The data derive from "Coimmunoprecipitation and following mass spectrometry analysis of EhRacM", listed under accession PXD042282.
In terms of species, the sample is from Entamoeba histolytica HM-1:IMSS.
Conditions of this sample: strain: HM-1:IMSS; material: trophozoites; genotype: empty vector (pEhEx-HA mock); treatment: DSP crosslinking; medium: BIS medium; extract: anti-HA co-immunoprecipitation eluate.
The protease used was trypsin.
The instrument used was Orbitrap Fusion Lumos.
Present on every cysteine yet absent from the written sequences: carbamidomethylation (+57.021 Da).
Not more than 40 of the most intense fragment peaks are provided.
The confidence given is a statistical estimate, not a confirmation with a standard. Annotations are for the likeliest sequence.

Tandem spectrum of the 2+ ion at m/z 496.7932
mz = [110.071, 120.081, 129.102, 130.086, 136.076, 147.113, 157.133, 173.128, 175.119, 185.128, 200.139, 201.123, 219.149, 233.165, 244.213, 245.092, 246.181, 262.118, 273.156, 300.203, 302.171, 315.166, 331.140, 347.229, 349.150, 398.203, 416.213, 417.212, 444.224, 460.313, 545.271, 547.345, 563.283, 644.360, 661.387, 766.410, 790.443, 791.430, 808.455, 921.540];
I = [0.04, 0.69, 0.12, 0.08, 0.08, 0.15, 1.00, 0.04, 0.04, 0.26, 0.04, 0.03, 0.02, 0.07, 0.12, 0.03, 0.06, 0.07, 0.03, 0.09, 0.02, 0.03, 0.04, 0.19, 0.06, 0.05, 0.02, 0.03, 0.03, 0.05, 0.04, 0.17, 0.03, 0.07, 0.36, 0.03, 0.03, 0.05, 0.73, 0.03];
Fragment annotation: 147.113 (y1+ +K), 246.181 (y2+ +V), 347.229 (y3+ +T), 460.313 (y4+ +I), 547.345 (y5+ +S), 661.387 (y6+ +N), 808.455 (y7+ +F), 921.540 (y8+ +L), 185.128 (b2+ +AL), 129.102 (y1-H2O+), 130.086 (y1-NH3+), 644.360 (y6-NH3+), 790.443 (y7-H2O+), 791.430 (y7-NH3+), 157.133 (a2+), 173.128 (int(SI-CO)), 201.123 (int(SI)), 262.118 (int(FN)), 302.171 (int(SIT)), 315.166 (int(NSI)), 331.140 (int(FNS-H2O)), 349.150 (int(FNS)), 416.213 (int(NSIT)), 120.081 (F immonium)
Leading candidate: ALFNSITVK (confident)
Calculated monoisotopic mass: 991.5702 Da
Precursor mass error: +1.6 ppm
Explained intensity: 85%
Bonds covered: 8 of 8
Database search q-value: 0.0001
Measured neutral mass: 991.572 Da